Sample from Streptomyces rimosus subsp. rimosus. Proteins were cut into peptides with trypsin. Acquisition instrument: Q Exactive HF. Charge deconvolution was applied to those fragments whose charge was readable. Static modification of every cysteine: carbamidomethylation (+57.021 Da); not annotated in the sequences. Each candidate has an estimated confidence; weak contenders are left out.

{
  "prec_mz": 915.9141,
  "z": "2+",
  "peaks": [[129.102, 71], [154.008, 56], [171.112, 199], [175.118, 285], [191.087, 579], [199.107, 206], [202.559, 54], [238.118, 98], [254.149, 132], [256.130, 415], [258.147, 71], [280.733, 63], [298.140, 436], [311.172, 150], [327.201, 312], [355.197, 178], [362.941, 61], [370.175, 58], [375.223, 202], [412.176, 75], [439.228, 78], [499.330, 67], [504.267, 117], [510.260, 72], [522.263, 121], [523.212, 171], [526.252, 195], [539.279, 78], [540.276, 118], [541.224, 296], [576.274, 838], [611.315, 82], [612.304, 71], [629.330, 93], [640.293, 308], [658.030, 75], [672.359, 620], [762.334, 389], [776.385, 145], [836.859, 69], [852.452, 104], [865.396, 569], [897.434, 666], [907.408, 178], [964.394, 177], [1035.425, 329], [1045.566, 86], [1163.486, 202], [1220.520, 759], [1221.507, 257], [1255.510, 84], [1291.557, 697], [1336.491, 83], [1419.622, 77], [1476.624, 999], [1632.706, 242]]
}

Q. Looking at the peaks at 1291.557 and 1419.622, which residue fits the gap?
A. It works out to 128.065, which fits glutamine (Q) (residue mass 128.059).

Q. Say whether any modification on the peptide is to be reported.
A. No modifications to list.

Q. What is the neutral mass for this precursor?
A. 1829.814 Da, the result of (m/z minus 1.00728) times 2.

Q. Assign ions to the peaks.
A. [(171.112, "a2"), (175.118, "y1"), (199.107, "b2"), (238.118, "b3-H2O"), (254.149, "PGV internal"), (256.130, "b3"), (311.172, "PGVG internal"), (327.201, "a4"), (355.197, "b4"), (439.228, "PGVGQ internal"), (522.263, "b6-H2O"), (540.276, "b6"), (576.274, "y6"), (611.315, "b7"), (762.334, "y8"), (865.396, "y20++"), (907.408, "precursor-NH3++"), (964.394, "y10"), (1035.425, "y11"), (1163.486, "y13"), (1220.520, "y14"), (1291.557, "y15"), (1419.622, "y16"), (1476.624, "y17"), (1632.706, "y19")]

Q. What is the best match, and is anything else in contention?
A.
- TPGVGQAGGAASDADGAGSER, 0.99

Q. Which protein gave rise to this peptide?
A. ARB-07466-like C-terminal domain-containing protein (SRIMR7_13840, A0ABY3YYW1), residues 261 to 281.

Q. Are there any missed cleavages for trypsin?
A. The peptide contains none.

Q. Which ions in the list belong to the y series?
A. y1, y6, y8, y10, y11, y13, y14, y15, y16, y17, y19 and y20.

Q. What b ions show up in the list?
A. b2, b3, b4, b6 and b7.